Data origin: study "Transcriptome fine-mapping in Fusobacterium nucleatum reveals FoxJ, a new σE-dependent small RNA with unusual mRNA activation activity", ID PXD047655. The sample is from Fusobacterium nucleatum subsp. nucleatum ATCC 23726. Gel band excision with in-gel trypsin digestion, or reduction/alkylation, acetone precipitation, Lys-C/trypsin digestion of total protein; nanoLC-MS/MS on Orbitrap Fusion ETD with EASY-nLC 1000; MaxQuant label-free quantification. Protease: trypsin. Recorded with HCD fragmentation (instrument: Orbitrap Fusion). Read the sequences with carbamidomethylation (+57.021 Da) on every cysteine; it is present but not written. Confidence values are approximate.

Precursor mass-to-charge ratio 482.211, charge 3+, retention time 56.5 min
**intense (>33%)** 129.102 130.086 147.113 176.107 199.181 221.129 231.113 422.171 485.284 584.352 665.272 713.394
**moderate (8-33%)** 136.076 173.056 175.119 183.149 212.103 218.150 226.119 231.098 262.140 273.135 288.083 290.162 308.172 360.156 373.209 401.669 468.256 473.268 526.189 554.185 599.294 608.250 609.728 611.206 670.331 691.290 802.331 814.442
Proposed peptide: LIGDDEHGWCDK
Certainty: confident, 99%
Mods: only the fixed ones; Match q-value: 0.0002; Protein: Phosphoenolpyruvate carboxykinase (ATP) (pckA, Q8REI2); Protein positions: 245-256; Stretches of unproven order: G3-E6
Ion assignments: 199.18 [a2], 129.10 [y1-H2O], 665.27 [y5], 147.11 [y1], 422.17 [y3], 130.09 [y1-NH3], 401.67 [y6^2], 262.14 [y2], 609.73 [y10^2], 802.33 [y6], 608.25 [y4], 288.08 [int. GDD]